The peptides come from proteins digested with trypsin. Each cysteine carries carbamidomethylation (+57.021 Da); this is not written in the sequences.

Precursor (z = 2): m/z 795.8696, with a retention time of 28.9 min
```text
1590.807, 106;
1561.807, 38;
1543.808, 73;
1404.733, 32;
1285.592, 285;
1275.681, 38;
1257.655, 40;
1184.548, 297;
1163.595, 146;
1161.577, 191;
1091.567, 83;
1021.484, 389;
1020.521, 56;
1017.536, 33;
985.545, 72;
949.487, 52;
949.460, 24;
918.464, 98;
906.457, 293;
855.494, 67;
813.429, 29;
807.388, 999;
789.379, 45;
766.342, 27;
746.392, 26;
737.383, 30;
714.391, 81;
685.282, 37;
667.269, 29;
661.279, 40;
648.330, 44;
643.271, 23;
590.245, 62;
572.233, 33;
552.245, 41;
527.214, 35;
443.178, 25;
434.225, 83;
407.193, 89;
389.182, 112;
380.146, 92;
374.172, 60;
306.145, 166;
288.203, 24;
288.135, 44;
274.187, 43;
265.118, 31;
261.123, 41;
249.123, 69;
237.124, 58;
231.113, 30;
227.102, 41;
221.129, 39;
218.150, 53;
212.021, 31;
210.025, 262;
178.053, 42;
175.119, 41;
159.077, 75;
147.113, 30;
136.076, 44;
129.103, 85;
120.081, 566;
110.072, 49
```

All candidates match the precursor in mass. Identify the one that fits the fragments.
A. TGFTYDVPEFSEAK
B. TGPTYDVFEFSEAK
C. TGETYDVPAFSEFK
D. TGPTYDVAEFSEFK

A = TGFTYDVPEFSEAK. Matching the b and y ions to the spectrum gives 12 for A, 4 for B, 3 for C and 2 for D.

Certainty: 99%
Interpreted peaks: 120.081 (F immonium) | 129.103 (y1-H2O) | 136.076 (Y immonium) | 147.113 (y1) | 159.077 (b2) | 218.150 (y2) | 221.129 (int FT-CO) | 227.102 (int PE) | 231.113 (int FT-H2O) | 237.124 (int TY-CO) | 249.123 (int FT) | 265.118 (int TY) | 288.135 (b3-H2O) | 306.145 (b3) | 374.172 (int PEF) | 380.146 (int TYD) | 389.182 (b4-H2O) | 407.193 (b4) | 434.225 (y4) | 527.214 (int FTYD) | 552.245 (b5-H2O) | 590.245 (int PEFSE) | 661.279 (int PEFSEA) | 667.269 (b6-H2O) | 685.282 (b6) | 766.342 (b7-H2O) | 789.379 (y7-H2O) | 807.388 (y7) | 906.457 (y8) | 1021.484 (y9) | 1184.548 (y10) | 1285.592 (y11)